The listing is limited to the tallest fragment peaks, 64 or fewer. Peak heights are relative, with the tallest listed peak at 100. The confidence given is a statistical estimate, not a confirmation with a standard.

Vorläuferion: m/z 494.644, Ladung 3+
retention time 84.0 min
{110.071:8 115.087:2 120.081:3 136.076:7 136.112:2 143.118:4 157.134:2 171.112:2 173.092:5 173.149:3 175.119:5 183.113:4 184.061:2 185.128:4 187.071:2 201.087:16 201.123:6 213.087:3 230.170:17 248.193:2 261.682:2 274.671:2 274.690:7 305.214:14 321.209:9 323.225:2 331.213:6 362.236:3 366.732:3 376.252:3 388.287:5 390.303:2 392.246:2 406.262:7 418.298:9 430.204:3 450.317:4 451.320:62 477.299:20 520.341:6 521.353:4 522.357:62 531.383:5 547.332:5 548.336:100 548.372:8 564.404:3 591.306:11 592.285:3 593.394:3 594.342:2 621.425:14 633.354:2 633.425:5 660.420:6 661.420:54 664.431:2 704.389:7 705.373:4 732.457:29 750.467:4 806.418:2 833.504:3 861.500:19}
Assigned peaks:
y1 451.32
y2 522.36
y2^2+ 261.68
y3 621.43
y4 750.47
b1 406.26
b2 477.30
b3 548.34
b4 661.42
b5 732.46
b6 861.50
y4-18^2+ 366.73
a3 520.34
a4 633.43
a6 833.50
int VA-28 143.12
int AI-28 157.13
int VA 171.11
int AE-28 173.09
int AI 185.13
int AE 201.09
cleaved tag 305.21
ID: (tmtpro)-TAAIAEVAK(tmtpro) (0.99)
Calculated monoisotopic mass: 1480.9110 Da
From protein: Tudor domain-containing protein 3 (TDRD3, Q9H7E2)
Position in protein: 135-143
Species: Homo sapiens
Order not shown by the fragments: none

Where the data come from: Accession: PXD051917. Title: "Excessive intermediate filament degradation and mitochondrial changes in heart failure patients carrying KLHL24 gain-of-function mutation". The specimen is from Homo sapiens. The digestion used trypsin. Instrument: Orbitrap Exploris 480; fragmentation: HCD.